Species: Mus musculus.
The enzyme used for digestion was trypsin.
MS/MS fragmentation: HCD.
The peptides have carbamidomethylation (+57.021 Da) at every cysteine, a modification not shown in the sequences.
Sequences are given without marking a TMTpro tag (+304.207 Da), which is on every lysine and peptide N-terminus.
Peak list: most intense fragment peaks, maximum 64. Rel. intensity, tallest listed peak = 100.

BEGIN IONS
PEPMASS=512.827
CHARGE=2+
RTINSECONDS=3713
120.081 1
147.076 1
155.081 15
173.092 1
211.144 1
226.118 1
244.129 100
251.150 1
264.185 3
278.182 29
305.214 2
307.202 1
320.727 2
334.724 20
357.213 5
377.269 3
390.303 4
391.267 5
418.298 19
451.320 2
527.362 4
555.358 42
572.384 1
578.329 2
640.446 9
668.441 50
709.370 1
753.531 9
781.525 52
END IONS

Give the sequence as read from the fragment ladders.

The precursor sits at m/z 512.827 with charge 2+, so the neutral mass is 1023.639 Da.

y ions: C-terminus first, starting mass water plus a proton (19.018):
y(n) 147.076: +128.058 = tentatively Q, or A + G, order unknown
y(n) 244.129: +97.053 = P
y(n) 357.213: +113.084 = L/I
Final y -> MH+: 667.43 = a gap of unknown composition

b ladder as read from the N-terminus, with a proton (1.007) as the base:
b1 418.298: +417.291 = L/I with the terminal +304.21
b2 555.358: +137.060 = H
b3 668.441: +113.083 = L/I
b4 781.525: +113.084 = L/I
Delta (MH+ - H2O - last b): 225.11 = tentatively P + Q, order unknown

From these steps alone: LHLLP{128.058}. Leu and Ile weigh the same, so both are written L.

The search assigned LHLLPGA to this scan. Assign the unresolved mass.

GA accounts for the 128.058 gap (calc. 128.059).
Calculated mass 1023.640 Da; observed 1023.639 Da.

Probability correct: 98%
Fragment matches: 147.076 -> y2 | 155.081 -> PG internal | 211.144 -> LP internal | 226.118 -> y3-H2O | 244.129 -> y3 | 251.150 -> HL internal | 305.214 -> tag ion | 357.213 -> y4 | 390.303 -> a1 | 391.267 -> b4++ | 418.298 -> b1 | 527.362 -> a2 | 555.358 -> b2 | 640.446 -> a3 | 668.441 -> b3 | 753.531 -> a4 | 781.525 -> b4